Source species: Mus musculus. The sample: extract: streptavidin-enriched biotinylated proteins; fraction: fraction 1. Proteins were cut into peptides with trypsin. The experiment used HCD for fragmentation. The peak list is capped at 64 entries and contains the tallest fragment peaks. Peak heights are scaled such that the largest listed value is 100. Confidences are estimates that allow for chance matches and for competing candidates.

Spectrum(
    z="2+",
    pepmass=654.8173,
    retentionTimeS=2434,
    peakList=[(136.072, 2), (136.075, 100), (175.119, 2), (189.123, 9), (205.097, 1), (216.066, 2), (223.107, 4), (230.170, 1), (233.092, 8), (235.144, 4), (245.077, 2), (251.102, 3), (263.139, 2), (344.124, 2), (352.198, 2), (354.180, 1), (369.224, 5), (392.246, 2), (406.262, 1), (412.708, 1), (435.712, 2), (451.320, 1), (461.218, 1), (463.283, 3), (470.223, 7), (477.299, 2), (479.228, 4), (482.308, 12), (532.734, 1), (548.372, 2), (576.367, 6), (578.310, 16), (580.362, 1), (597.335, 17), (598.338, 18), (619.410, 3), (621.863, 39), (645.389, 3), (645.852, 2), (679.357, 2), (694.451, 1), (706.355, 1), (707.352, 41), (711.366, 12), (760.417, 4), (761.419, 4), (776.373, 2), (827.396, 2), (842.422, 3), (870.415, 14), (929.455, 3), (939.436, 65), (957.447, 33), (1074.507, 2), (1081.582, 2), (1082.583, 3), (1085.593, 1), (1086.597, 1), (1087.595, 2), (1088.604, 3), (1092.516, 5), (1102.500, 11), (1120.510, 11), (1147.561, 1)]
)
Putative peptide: (tmtpro)-SADEYSYVA
Chance of being right: 99%
Alternative assignments: none found
Theoretical neutral mass: 1307.6206 Da
Error: -0.4 ppm
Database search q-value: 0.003
Organism: Mus musculus
Order not shown by the fragments: V8-A9
Peak identities: 189.123 = y2; 392.246 = b1; 463.283 = b2; 578.310 = b3; 707.352 = b4; 870.415 = b5; 957.447 = b6; 1120.510 = b7; 939.436 = b6-H2O; 1102.500 = b7-H2O; 679.357 = a4; 842.422 = a5; 929.455 = a6; 1092.516 = a7; 223.107 = int. YS-CO; 233.092 = int. YS-H2O; 235.144 = int. YV-CO; 245.077 = int. DE; 251.102 = int. YS; 263.139 = int. YV; 136.075 = imm(Y)